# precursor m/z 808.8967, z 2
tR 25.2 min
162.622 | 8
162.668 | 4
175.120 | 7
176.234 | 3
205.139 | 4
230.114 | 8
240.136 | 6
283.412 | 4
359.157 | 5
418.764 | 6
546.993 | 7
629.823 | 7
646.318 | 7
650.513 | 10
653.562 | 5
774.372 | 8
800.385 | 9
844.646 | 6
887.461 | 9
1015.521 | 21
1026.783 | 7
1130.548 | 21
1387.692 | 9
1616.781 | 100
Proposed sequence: TQEKDQLQELNDR
Probability: 99%
Next best: none close
Mods: none | Formula: C65H109N21O27 | Mass error: -0.8 ppm | Bond coverage: 8 of 12 | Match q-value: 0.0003 | Protein match: Neurofilament light polypeptide-like (LOC113038727, A0A6P6IWQ7) | Protein positions: 87-99 | Observed mass: 1615.779 Da
Fragment ions:
| m/z | ion |
|---|---|
| 1130.548 | y9 |
| 1015.521 | y8 |
| 1387.692 | y11 |
| 887.461 | y7 |
| 800.385 | precursor-17^2+ |
| 774.372 | y6 |
| 230.114 | b2 |
| 629.823 | y10^2+ |
| 175.120 | y1 |
| 646.318 | y5 |
| 359.157 | b3 |

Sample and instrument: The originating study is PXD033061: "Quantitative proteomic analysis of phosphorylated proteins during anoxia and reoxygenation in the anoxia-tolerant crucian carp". The sample material stems from Carassius carassius. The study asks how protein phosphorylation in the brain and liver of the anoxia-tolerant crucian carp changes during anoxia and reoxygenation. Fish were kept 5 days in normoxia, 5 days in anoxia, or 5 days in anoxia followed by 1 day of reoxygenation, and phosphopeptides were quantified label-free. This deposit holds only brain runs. Recorded for this sample: material: brain; extract: phosphopeptides (TiO2 enrichment). Digestion protease: trypsin. Source instrument: Q Exactive.